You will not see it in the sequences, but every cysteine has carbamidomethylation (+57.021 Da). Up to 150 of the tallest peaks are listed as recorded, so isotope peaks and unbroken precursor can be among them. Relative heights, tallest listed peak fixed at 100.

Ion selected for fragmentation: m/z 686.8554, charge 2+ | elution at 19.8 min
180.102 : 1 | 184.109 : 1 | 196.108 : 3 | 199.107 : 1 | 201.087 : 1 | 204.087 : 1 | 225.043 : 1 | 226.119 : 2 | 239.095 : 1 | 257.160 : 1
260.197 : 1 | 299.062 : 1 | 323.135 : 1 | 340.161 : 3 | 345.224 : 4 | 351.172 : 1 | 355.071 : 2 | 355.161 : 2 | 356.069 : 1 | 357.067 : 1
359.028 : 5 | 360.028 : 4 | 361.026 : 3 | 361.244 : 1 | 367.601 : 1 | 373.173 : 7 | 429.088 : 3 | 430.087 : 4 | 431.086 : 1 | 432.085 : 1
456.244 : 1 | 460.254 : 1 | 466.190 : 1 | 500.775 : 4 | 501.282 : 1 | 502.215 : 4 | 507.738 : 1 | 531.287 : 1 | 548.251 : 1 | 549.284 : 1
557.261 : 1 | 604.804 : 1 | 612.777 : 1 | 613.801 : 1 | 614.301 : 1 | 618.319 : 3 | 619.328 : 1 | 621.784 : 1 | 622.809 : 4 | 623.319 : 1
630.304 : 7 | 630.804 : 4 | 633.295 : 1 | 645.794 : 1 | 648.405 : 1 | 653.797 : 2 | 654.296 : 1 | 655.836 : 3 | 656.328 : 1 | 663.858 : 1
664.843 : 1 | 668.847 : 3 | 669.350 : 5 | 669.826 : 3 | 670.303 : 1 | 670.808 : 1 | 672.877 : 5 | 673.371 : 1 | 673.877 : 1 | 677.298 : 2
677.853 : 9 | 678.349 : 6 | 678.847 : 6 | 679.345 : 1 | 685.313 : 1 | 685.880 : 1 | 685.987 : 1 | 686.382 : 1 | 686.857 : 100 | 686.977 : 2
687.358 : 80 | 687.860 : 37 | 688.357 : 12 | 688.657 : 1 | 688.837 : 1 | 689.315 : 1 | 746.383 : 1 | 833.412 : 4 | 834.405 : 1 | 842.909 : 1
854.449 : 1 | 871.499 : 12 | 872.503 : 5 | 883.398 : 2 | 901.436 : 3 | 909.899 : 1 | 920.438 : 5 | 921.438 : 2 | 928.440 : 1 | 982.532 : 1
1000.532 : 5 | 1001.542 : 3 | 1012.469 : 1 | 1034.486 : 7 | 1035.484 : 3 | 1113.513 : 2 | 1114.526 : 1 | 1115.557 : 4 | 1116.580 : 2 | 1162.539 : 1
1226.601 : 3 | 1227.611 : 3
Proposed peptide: (+27.99)-TKDEPQRETLK, probability 0.70; alternatively T(+27.99)KDEPQRETLK, probability 0.20
Protein's organism: Homo sapiens; Measured neutral mass: 1371.696 Da
Ion assignments, taking the likeliest candidate:
  260.197 y(2)+
  355.161 b(3)-H2O+
  361.244 y(3)+
  373.173 b(3)+
  500.775 y(8)++
  502.215 b(4)+
  548.251 b(9)-H2O++
  549.284 y(9)-H2O++
  557.261 b(9)++
  604.804 b(10)-H2O++
  613.801 b(10)++
  614.301 b(10)++ iso1
  677.853 p-H2O++
  678.349 p-H2O++ iso1
  678.847 p-H2O++ iso2
  679.345 p-H2O++ iso3
  686.857 p++
  687.358 p++ iso1
  687.860 p++ iso2
  688.357 p++ iso3
  871.499 y(7)+
  872.503 y(7)+ iso1
  982.532 y(8)-H2O+
  1000.532 y(8)+
  1001.542 y(8)+ iso1
  1012.469 b(8)+
  1113.513 b(9)+
  1114.526 b(9)+ iso1
  1115.557 y(9)+
  1226.601 b(10)+
  1227.611 b(10)+ iso1

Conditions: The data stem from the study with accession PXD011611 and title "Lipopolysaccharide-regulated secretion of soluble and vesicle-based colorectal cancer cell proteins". organism=Homo sapiens. Experimental condition: health: colorectal cancer. Proteins were digested with trypsin. Fragment spectra were generated by HCD and measured on Q Exactive.